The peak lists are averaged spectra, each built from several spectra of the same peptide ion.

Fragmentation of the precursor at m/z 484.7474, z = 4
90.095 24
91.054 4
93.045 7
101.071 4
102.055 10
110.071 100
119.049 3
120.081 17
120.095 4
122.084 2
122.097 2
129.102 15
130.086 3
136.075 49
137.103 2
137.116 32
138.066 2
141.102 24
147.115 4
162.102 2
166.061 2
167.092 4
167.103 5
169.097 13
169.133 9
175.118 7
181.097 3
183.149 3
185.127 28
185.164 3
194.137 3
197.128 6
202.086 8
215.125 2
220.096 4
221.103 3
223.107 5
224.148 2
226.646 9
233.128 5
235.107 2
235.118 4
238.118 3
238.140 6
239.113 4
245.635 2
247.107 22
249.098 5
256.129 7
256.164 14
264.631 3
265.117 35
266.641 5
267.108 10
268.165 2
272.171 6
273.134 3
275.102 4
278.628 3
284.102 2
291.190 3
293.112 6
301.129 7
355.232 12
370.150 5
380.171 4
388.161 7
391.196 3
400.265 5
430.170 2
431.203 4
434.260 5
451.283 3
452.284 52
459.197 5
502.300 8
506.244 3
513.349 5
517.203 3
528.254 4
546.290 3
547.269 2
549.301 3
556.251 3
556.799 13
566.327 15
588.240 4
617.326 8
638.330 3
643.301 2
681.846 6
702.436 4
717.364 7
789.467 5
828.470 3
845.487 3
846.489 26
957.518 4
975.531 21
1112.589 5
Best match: EYLPASYHEGSK[+8.0142]NPVAR[+10.0083]
Confidence: very high, 99%
Close rivals: none in contention
Share of listed intensity explained: 64%; Taxon: Escherichia coli; Stretches of unproven order: E1-Y2, L3-P4
Fragment ions:
110.07 → H immonium
452.28 → y4
136.08 → Y immonium
265.12 → a2
185.13 → y1
846.49 → y8
141.10 → internal PA-28
975.53 → y9
566.33 → y5
256.16 → y2
169.10 → internal PA
556.80 → y10^2
355.23 → y3
267.11 → internal HE
102.06 → a1
169.13 → internal PV-28
226.65 → y4^2
717.36 → y13^2
256.13 → internal PAS
301.13 → internal YH
388.16 → internal SYH
293.11 → b2
197.13 → internal PV
681.85 → y12^2
789.47 → y7
249.10 → internal HE-18
370.15 → internal SYH-18
1112.59 → y10
459.20 → internal ASYH
239.11 → internal HE-28
702.44 → y6
957.52 → y9-18
275.10 → b2-18
556.25 → internal PASYH
238.12 → internal PAS-18
273.13 → internal YH-28
517.20 → internal SYHE
549.30 → y5-17
638.33 → y11^2
828.47 → y8-18
430.17 → internal YHE
268.17 → internal PVA
224.15 → internal SK[+8.0142]
643.30 → b6-18

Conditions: The sample was prepared from Escherichia coli. Fragment ions were generated by HCD.